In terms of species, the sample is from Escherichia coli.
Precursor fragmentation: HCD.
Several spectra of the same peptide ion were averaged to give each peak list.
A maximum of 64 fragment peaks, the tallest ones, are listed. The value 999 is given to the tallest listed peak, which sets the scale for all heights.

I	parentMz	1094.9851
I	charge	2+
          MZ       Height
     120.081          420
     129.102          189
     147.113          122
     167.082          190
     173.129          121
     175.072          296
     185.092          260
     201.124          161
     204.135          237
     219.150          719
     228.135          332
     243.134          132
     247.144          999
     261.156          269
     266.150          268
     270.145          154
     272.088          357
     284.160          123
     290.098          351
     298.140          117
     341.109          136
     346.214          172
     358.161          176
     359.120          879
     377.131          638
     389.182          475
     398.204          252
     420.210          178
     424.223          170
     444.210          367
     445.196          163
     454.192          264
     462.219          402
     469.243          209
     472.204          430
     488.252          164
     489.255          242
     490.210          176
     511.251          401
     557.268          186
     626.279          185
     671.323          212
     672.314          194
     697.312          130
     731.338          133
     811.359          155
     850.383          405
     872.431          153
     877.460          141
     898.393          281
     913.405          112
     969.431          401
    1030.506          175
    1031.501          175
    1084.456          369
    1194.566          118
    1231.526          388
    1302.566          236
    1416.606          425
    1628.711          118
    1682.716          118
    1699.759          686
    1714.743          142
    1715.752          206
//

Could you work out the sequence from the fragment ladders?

Precursor at m/z 1094.9851 and 2+, hence neutral mass 2187.956 Da.

The y-ion series, read from the C-terminus, with a start of 19.018 (water plus a proton):
y1 147.113: +128.095 = K
y2 261.156: +114.043 = N
y3 424.223: +163.067 = Y
y4 511.251: +87.028 = S
y5 626.279: +115.028 = D
y6 697.312: +71.033 = A
y7 811.359: +114.047 = N
y8 898.393: +87.034 = S
y9 969.431: +71.038 = A
y10 1084.456: +115.025 = D
y11 1231.526: +147.070 = F
y12 1302.566: +71.040 = A
y13 1416.606: +114.040 = N
y 1699.759: +283.153 = an unread stretch
Last y ion to MH+: 489.20 = an unread stretch

b ions, from the N-terminus, starting at a proton (1.007):
b2 175.072: +174.065 = a gap that may be A + C, or S + S (this step gives no order)
b3 290.098: +115.026 = D
b4 377.131: +87.033 = S
b5 490.210: +113.079 = L/I

Putting the steps together: (174.065 Da)DSL(283.153 Da)NAFDASNADSYNK. This is not a full sequence. I and L are not distinguished.

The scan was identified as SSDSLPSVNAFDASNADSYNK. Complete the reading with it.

174.065: SS, 174.064 by calculation
283.153: PSV, 283.153 by calculation
Its calculated mass is 2187.956 Da, and the precursor gives 2187.956.

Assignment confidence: 99%
Interpreted peaks:
* 359.12 = b4-H2O
* 1699.76 = y16
* 377.13 = b4
* 472.20 = b5-H2O
* 1416.61 = y13
* 120.08 = imm(F)
* 850.38 = y16^2
* 462.22 = a5
* 969.43 = y9
* 511.25 = y4
* 1231.53 = y11
* 1084.46 = y10
* 272.09 = b3-H2O
* 290.10 = b3
* 175.07 = b2
* 898.39 = y8
* 261.16 = y2
* 266.15 = PSV-H2O internal
* 185.09 = PS internal
* 398.20 = PSVN internal
* 1302.57 = y12
* 469.24 = PSVNA internal
* 167.08 = PS-H2O internal
* 129.10 = y1-H2O
* 626.28 = y5
* 490.21 = b5
* 424.22 = y3
* 201.12 = SL internal
* 811.36 = y7
* 697.31 = y6
* 284.16 = PSV internal
* 147.11 = y1
* 173.13 = SL-CO internal